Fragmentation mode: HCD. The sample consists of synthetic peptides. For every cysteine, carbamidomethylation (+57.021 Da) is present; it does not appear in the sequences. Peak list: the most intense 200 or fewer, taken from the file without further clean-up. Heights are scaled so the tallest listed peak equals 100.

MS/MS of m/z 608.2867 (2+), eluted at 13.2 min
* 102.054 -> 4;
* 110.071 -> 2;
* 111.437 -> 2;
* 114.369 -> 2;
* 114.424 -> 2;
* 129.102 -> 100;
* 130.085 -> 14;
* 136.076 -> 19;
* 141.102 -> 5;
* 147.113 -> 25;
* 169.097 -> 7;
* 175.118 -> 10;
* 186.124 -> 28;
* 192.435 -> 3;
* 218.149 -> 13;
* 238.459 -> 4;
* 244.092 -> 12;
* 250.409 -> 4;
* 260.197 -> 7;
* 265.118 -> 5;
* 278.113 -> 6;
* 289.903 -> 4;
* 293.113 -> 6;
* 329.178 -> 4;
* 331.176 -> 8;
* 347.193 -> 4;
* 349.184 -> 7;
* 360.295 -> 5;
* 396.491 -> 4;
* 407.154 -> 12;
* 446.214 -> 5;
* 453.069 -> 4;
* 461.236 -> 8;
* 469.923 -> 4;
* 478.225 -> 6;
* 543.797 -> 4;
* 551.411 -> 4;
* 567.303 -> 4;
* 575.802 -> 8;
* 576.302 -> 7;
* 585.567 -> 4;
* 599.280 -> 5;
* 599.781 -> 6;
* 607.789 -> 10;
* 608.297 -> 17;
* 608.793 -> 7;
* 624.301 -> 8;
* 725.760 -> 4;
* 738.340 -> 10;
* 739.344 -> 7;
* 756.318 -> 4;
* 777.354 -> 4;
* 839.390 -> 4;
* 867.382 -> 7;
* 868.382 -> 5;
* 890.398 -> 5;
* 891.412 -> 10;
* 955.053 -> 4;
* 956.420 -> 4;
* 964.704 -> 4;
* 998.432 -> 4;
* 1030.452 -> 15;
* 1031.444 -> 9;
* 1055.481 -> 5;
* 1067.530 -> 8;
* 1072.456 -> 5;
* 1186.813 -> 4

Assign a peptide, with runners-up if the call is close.
1. GKYENYNEAK (99%)

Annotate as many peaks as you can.
147.113,y1
218.149,y2
347.193,y3
461.236,y4
624.301,y5
738.340,y6
867.382,y7
1030.452,y8
186.124,b2
349.184,b3
478.225,b4
998.432,b8
129.102,y1-H2O
130.085,y1-NH3
329.178,y3-H2O
169.097,b2-NH3
331.176,b3-H2O
599.280,p-H2O^2+
599.781,p-NH3^2+
407.154,internal-YEN
102.054,immonium E
136.076,immonium Y
739.344,y6 13C
868.382,y7 13C

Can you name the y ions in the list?
y1, y2, y3, y4, y5, y6, y7 and y8.

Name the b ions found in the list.
b2, b3, b4 and b8.

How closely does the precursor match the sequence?
Compared with the calculated m/z (608.2857), the error amounts to +1.7 ppm.